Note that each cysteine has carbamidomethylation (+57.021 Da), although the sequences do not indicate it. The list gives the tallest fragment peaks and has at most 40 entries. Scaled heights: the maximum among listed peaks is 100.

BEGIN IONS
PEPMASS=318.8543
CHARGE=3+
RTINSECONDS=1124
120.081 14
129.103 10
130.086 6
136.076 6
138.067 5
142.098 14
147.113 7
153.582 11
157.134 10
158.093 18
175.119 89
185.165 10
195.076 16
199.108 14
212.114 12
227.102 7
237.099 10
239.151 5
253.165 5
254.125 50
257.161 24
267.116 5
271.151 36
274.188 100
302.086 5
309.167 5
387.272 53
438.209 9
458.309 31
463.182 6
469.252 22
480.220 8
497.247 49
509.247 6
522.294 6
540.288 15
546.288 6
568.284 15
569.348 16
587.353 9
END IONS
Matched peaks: 158.093 [y1-NH3] | 175.119 [y1] | 199.108 [int(PE-CO)] | 227.102 [int(PE)] | 254.125 [b2-NH3] | 257.161 [y2-NH3] | 271.151 [b2] | 274.188 [y2] | 387.272 [y3] | 458.309 [y4] | 469.252 [a4] | 480.220 [b4-NH3] | 497.247 [b4] | 540.288 [a5] | 568.284 [b5] | 587.353 [y5]
Candidate: NRPEAIVR
Assignment confidence: 99%
Theoretical neutral mass: 953.5407 Da; Mass error: +0.4 ppm; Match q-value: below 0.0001; Source protein: tRNA/rRNA methyltransferase (PMI0401, B4EUY2); Protein positions: 143-150; Species: Proteus mirabilis; Order not fixed by the main ion series: N1-R2

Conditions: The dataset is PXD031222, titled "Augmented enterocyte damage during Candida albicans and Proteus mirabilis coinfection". The study covers Candida albicans and Proteus mirabilis HI4320. Pellets were bead-beaten in SDS lysis buffer; supernatants were concentrated on C4 SPE. Proteins were reduced, alkylated, acetone-precipitated and digested with trypsin/LysC. Nano-LC on a 50 cm C18 column, positive ESI, Q Exactive HF data-dependent Top15 HCD, label-free. The sample: strain: HI4320; medium: KBM cell culture medium; treatment: none (unconditioned medium); time: 5 h. Peptides were generated by digestion with trypsin. The data come from Q Exactive HF.